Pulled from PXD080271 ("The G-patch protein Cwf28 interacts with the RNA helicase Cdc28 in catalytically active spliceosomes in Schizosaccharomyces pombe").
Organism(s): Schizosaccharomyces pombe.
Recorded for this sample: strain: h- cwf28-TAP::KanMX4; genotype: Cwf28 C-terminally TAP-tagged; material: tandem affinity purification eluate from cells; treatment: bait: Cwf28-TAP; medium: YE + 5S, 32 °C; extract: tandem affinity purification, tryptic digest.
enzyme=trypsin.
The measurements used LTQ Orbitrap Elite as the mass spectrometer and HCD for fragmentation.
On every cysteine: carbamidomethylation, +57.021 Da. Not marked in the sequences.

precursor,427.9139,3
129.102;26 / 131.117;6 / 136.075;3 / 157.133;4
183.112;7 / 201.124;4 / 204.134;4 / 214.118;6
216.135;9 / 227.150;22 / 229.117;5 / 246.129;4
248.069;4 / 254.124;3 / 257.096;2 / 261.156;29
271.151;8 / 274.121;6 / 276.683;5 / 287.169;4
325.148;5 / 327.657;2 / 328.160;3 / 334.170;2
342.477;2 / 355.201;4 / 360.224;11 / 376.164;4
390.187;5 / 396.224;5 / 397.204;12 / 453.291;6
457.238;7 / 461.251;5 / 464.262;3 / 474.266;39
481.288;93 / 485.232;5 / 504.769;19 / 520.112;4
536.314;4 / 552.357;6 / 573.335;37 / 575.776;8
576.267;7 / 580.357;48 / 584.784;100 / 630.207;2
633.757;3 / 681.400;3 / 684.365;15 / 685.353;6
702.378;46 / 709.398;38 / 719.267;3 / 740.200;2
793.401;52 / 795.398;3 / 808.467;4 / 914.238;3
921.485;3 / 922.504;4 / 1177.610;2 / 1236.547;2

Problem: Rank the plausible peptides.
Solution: NRPLVEVNVGGK
Estimated confidence: secure, 99%

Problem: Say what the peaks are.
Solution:
| m/z | ion |
|---|---|
| 129.102 | y1-H2O |
| 201.124 | int(VE-CO) |
| 204.134 | y2 |
| 214.118 | int(VN) |
| 229.117 | int(VE) |
| 254.124 | b2-NH3 |
| 261.156 | y3 |
| 271.151 | b2 |
| 287.169 | y6++ |
| 328.160 | int(NVGG) |
| 355.201 | b6++ |
| 360.224 | y4 |
| 396.224 | b7-NH3++ |
| 453.291 | a4 |
| 457.238 | y5-NH3 |
| 464.262 | b4-NH3 |
| 474.266 | y5 |
| 481.288 | b4 |
| 552.357 | a5 |
| 573.335 | y6 |
| 580.357 | b5 |
| 681.400 | a6 |
| 684.365 | y7-H2O |
| 685.353 | y7-NH3 |
| 702.378 | y7 |
| 709.398 | b6 |
| 808.467 | b7 |
| 922.504 | b8 |

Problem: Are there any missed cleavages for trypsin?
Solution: No missed sites.

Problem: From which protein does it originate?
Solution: Endoplasmic reticulum chaperone BiP (bip1, P36604), residues 130 to 141.

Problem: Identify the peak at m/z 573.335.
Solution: m/z: 573.335 | Ion: y6 | Description: the last 6 residues (VNVGGK), charge 1+